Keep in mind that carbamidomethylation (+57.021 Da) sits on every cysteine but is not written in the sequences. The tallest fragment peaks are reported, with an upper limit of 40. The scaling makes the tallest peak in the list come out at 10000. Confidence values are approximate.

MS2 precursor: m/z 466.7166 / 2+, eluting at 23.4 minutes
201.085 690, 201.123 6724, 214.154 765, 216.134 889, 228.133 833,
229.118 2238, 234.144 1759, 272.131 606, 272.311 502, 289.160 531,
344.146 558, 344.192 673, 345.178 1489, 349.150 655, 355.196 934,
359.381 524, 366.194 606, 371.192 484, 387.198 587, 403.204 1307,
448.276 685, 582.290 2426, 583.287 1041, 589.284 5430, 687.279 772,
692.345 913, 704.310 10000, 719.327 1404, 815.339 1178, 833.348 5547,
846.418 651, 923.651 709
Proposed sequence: VEDWNNR
Assignment confidence: 99%
Formula: C39H57N13O14
Calculated mass: 931.4148 Da
Intensity explained: 64%
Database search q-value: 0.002
Measured neutral mass: 931.419 Da
Matched peaks: 201.123 -> a2, 229.118 -> b2, 272.131 -> y2-NH3, 289.160 -> y2, 344.146 -> b3, 403.204 -> y3, 589.284 -> y4, 687.279 -> y5-NH3, 704.310 -> y5, 815.339 -> y6-H2O, 833.348 -> y6

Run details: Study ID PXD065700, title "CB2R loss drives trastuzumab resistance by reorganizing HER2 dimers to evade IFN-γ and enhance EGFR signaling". Sample origin: Homo sapiens. The digest was prepared with trypsin. Acquisition: HCD on Q Exactive.